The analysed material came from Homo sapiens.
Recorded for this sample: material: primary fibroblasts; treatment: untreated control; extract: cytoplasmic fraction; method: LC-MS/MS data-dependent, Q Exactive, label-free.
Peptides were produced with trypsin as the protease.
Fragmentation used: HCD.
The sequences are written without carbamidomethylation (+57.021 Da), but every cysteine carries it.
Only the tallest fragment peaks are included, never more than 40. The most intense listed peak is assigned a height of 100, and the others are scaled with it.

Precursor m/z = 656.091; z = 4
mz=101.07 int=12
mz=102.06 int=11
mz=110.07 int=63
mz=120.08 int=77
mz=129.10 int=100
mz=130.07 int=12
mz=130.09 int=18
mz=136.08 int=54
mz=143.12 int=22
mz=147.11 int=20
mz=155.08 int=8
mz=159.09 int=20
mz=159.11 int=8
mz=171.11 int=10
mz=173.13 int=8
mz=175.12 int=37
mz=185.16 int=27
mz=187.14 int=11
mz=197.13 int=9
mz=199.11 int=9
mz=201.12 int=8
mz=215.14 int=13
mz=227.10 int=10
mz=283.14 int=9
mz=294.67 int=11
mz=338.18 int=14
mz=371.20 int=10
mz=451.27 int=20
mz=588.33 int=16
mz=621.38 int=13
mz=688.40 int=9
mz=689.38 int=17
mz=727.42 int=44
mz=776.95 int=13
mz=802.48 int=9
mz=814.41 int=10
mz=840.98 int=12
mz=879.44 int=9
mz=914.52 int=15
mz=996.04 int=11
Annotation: 101.07 is a1, 110.07 is imm(H), 120.08 is imm(F), 136.08 is imm(Y), 143.12 is internal LG-CO, 171.11 is internal LG, 175.12 is y1, 187.14 is internal LT-CO, 197.13 is internal VP, 215.14 is internal LT, 283.14 is b3-CH4SO, 294.67 is y4²⁺, 338.18 is y2, 451.27 is y3, 588.33 is y4, 621.38 is y10²⁺, 689.38 is y5, 727.42 is y12²⁺, 776.95 is y13²⁺, 840.98 is y14²⁺, 914.52 is y15²⁺, 996.04 is y16²⁺
Sequence: QAM(+15.99)FHYFQVPDRLGILTHLYR, very high
Formula: C122H181N33O30S
Theoretical neutral mass: 2620.3373 Da
Share of listed intensity explained: 62%
Bond coverage: 11 of 20
Neutral mass: 2620.335 Da